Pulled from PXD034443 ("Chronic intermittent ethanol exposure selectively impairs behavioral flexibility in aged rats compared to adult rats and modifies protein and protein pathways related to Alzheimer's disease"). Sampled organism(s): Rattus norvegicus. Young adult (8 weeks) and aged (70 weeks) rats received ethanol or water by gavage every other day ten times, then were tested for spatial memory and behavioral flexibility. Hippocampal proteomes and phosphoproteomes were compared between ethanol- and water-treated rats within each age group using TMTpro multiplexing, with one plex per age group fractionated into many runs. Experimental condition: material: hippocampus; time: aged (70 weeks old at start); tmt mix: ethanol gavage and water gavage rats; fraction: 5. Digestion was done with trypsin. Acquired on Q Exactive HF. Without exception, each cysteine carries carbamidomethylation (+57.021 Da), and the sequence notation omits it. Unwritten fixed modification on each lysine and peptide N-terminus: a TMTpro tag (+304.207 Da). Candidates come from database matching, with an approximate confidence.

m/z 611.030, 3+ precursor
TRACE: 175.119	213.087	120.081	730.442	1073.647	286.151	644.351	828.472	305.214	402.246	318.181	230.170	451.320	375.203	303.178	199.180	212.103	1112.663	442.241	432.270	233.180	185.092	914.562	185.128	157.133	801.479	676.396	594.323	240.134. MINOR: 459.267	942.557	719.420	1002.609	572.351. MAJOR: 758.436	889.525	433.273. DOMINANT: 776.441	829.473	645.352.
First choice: QPDIALLGFLGVQR (near certain)
Chemical formula: C78[13C]7H140N20[15N]2O22
Matched intensity: 95%
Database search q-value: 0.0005
Protein match: Alsin (Als2, P0C5Y8)
Location: 1508-1521
Protein's organism: Rattus norvegicus
Observed mass: 1830.068 Da
Residues whose order the peaks leave open: P2-D3
Labelled peaks:
immonium F 120.081
int(IA-CO) 157.133
y1 175.119
int(PD-CO) 185.092
int(IA) 185.128
int(PD) 213.087
y2-NH3 286.151
y2 303.178
cleaved tag 305.214
int(LGF) 318.181
int(GFLG) 375.203
y3 402.246
b1 433.273
y4-NH3 442.241
y4 459.267
y5 572.351
b3 645.352
y6 719.420
a4 730.442
b4 758.436
y7 776.441
a5 801.479
b5 829.473
y8 889.525
a6 914.562
b6 942.557
y9 1002.609
y10 1073.647
b8 1112.663